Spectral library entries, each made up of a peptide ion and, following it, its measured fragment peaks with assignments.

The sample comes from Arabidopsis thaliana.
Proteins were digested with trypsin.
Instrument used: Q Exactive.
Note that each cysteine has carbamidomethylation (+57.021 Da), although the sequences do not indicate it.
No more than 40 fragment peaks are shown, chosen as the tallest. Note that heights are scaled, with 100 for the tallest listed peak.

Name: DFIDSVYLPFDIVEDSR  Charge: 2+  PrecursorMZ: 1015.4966
1715.941   9.2
1714.912   6.8
1654.794   11.2 y14
1546.844   6.7
1452.776   4.5
1434.756   32.3
1433.781   35.2
1423.824   4.9
1353.672   69.3 y11
1320.683   57.2
1191.618   19.6
1190.599   24.0 y10
1173.610   22.5
1079.518   13.7
1077.525   100.0 y9
1060.535   34.1
945.489   12.5
718.378   18.0 y6
659.303   10.1 b6-H2O
602.365   11.1
560.245   4.6 b5-H2O
466.200   6.2
465.211   15.8
431.194   4.8
395.267   6.2
394.175   4.9
376.189   11.0 b3
317.151   5.5
315.131   4.6
284.126   5.5
282.182   20.9
263.104   24.2 b2
262.152   32.9 y2
244.093   5.4
235.108   18.4 a2
226.084   4.8
175.120   14.4 y1
169.098   15.7
136.077   5.5 immonium Y
120.082   23.0 immonium F
Match confidence: near certain, 99%

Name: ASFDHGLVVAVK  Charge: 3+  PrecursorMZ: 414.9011
926.477   15.5 b9
855.440   15.0
756.371   18.8
700.444   23.0
685.464   25.9 y7
657.305   16.1
587.383   13.9
586.326   19.0 y11^2
585.411   56.4
472.327   100.0
469.279   14.7 y9^2
411.766   24.9 y8^2
405.747   72.4
359.241   86.5
344.978   23.4
317.220   23.5 y3
312.155   13.6
301.189   15.4
260.198   13.7
246.183   28.6 y2
246.157   48.8
244.094   15.2
226.083   39.2
216.124   20.1
207.114   24.5
204.135   18.2
199.181   14.3
198.088   21.3
187.109   21.4
185.166   13.3
175.120   59.8
171.114   13.3
169.134   14.8
159.113   16.4 y3^2
159.078   17.7 b2
147.114   72.9 y1
131.082   27.8 a2
130.087   47.5 y1-NH3
129.103   59.8 y1-H2O
120.082   39.1 immonium F
Match confidence: near certain, 99%

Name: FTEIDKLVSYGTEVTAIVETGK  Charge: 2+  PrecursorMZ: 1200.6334
1910.017   9.2 y18
1666.888   31.3 y16
1553.816   63.9 y15
1454.743   100.0 y14
1367.717   34.7 y13
1204.648   50.5 y12
1196.625   13.2 b10
1191.627   10.7 p-H2O^2
1147.620   9.5 y11
1046.574   10.3 y10
1033.561   18.1 b9
1021.522   9.0
946.529   67.2 b8
935.477   10.3
917.535   16.0 y9
897.998   14.5 y17^2
847.461   75.0 b7
833.432   10.7 b15-H2O^2
829.450   36.6 b7-H2O
818.468   28.3 y8
791.366   10.1
734.372   25.2 b6
717.419   25.4 y7
646.382   31.0 y6
606.279   29.1 b5
533.296   64.7 y5
491.252   20.9 b4
463.257   13.9 a4
434.227   37.5 y4
416.215   19.3 y4-H2O
378.168   48.6 b3
360.157   38.6 b3-H2O
357.216   10.0 internal IDK
305.183   47.4 y3
249.125   14.6 b2
244.130   14.4 internal DK
231.117   17.5 b2-H2O
204.135   18.2 y2
129.103   28.2 y1-H2O
120.082   10.3 immonium F
Match confidence: near certain, 99%